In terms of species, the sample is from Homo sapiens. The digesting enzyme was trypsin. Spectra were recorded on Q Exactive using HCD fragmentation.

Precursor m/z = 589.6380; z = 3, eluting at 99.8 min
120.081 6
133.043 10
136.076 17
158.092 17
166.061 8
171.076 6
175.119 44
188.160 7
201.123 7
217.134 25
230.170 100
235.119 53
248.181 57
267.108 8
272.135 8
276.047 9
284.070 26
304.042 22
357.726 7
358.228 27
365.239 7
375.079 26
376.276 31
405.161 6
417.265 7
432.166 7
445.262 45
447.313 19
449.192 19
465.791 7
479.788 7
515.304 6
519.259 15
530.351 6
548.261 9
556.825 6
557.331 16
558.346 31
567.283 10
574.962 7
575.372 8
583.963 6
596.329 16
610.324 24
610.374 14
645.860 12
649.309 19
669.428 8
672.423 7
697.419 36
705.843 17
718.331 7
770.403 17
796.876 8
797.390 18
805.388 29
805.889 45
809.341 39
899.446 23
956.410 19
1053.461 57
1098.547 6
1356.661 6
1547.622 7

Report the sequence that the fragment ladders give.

The precursor at m/z 589.6380, charge 3+, has a neutral mass of 1765.892 Da.

y series, C-terminal end first, starting from the mass of water plus a proton (19.018):
y1 175.119: +156.101 = R
y3 449.192: +274.073 = a gap, perhaps C(+57.02) + N
y4 548.261: +99.069 = V
y5 649.309: +101.048 = T
y6 809.341: +160.032 = C(+57.02)
y7 956.410: +147.069 = F
y8 1053.461: +97.051 = P
From the final y ion to the whole peptide (MH+): 713.44 = a gap, not read here

With a proton (1.007) as the starting point, the b ladder from the N-terminus reads:
b1 358.228: +357.221 = Q with the terminal +229.16
b2 445.262: +87.034 = S
b3 558.346: +113.084 = L/I

The complement of y 1053.461 lies 156.10 from b 558.346: R

These steps get as far as [+229.1629]-QSLRPFC[+57.0215]TV<gap 274.073>R, leaving the gaps open. Read L as L or I.

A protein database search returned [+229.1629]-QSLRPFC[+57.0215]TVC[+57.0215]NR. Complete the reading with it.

274.073: C[+57.0215]N, 274.074 by calculation
Calculated mass 1765.892 Da; observed 1765.892 Da.

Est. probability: 99%
What each peak is:
  120.081 F immonium
  133.043 C(cam) immonium
  158.092 y1-NH3
  175.119 y1
  230.170 tag ion
  272.135 y2-NH3
  357.726 b4++
  358.228 b1
  405.161 int. PFC[+57.0215]
  417.265 a2
  432.166 y3-NH3
  445.262 b2
  449.192 y3
  479.788 b6++
  530.351 a3
  548.261 y4
  558.346 b3
  583.963 parent-NH3+++
  610.324 b8++
  649.309 y5
  697.419 b4-NH3
  809.341 y6
  956.410 y7
  1053.461 y8